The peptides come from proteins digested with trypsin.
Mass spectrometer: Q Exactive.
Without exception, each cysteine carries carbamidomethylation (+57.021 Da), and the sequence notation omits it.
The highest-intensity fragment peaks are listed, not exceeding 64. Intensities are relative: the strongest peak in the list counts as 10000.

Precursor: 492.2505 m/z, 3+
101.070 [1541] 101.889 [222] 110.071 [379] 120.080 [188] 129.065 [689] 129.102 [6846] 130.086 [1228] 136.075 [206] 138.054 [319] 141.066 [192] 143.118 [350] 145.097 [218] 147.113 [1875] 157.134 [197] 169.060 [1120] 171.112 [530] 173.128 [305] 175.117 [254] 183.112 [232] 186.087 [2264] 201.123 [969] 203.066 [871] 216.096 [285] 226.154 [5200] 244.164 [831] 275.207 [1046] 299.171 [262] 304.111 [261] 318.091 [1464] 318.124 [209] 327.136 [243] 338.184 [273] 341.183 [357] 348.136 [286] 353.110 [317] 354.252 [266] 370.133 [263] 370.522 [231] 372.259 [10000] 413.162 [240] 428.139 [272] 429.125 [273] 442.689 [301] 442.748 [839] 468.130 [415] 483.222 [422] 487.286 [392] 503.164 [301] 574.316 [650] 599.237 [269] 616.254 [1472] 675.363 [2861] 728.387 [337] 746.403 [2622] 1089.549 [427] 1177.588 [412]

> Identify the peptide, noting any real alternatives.
IGQSDDLATSDPKK (secure, 99%)

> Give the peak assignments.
[(101.070, "Q immonium"), (129.102, "y1-H2O"), (130.086, "y1-NH3"), (143.118, "a2"), (147.113, "y1"), (171.112, "b2"), (186.087, "int GQ"), (203.066, "int SD"), (216.096, "int QS"), (226.154, "int PK"), (275.207, "y2"), (299.171, "b3"), (304.111, "int TSD"), (318.091, "int SDD"), (338.184, "y6^2"), (341.183, "int DPK"), (372.259, "y3"), (483.222, "b5-H2O"), (487.286, "y4"), (574.316, "y5"), (599.237, "b6-NH3"), (616.254, "b6"), (675.363, "y6"), (728.387, "y7-H2O"), (746.403, "y7"), (1089.549, "y10")]

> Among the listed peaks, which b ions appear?
b2, b3 and b6.

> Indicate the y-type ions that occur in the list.
y1, y2, y3, y4, y5, y6, y7 and y10.

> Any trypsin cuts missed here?
Uncut after K13; total 1.

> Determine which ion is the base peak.
m/z 372.259, ion y3, the last 3 residues (PKK), charge 1+.